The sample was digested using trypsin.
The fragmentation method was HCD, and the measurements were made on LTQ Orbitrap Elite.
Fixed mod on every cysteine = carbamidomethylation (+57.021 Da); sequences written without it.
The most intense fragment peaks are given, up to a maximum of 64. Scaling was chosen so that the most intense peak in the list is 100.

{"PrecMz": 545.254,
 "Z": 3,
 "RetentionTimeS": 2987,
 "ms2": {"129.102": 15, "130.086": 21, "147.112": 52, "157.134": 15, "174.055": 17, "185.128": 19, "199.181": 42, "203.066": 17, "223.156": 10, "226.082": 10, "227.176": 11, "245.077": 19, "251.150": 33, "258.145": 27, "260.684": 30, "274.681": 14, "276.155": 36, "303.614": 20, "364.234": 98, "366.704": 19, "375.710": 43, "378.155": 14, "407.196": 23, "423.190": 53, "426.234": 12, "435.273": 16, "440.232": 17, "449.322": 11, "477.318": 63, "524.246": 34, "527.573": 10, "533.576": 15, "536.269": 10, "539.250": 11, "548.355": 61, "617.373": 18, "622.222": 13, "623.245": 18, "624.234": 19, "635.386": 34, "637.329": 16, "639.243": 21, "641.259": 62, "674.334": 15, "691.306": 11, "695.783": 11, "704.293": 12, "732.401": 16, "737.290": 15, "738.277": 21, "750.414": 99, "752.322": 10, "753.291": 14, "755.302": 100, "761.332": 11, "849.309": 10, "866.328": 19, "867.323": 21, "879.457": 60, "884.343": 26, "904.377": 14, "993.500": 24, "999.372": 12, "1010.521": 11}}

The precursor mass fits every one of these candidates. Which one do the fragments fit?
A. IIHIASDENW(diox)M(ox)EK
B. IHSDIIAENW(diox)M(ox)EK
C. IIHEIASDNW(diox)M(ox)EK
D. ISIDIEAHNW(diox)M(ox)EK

IIHIASDENW(diox)M(ox)EK, labeled A. How many b and y ions does each candidate match? 20 for A, 13 for B, 12 for C and 9 for D.

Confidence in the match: 90%
Assignments:
| m/z | ion |
|---|---|
| 755.302 | y5+ |
| 750.414 | b7+ |
| 364.234 | b3+ |
| 477.318 | b4+ |
| 641.259 | y4+ |
| 548.355 | b5+ |
| 879.457 | b8+ |
| 423.190 | y3+ |
| 147.112 | y1+ |
| 375.710 | b7++ |
| 199.181 | a2+ |
| 276.155 | y2+ |
| 635.386 | b6+ |
| 251.150 | int. IH |
| 258.145 | y2-H2O+ |
| 884.343 | y6+ |
| 993.500 | b9+ |
| 738.277 | y5-NH3+ |
| 867.323 | y6-NH3+ |
| 130.086 | y1-NH3+ |
| 624.234 | y4-NH3+ |
| 866.328 | y6-H2O+ |
| 185.128 | int. IA |
| 245.077 | int. DE |
| 366.704 | b7-H2O++ |
| 623.245 | y4-H2O+ |
| 617.373 | b6-H2O+ |
| 203.066 | int. SD |
| 440.232 | b8++ |
| 732.401 | b7-H2O+ |
| 435.273 | int. IHIA |
| 737.290 | y5-H2O+ |
| 129.102 | y1-H2O+ |
| 157.134 | int. IA-CO |
| 274.681 | b5++ |
| 378.155 | y5++ |
| 704.293 | y11++ |
| 999.372 | y7+ |
| 539.250 | p-H2O+++ |
| 227.176 | b2+ |
| 695.783 | y11-NH3++ |
| 691.306 | y5-CH4SO+ |
| 449.322 | a4+ |
| 752.322 | y12-NH3++ |
| 223.156 | int. IH-CO |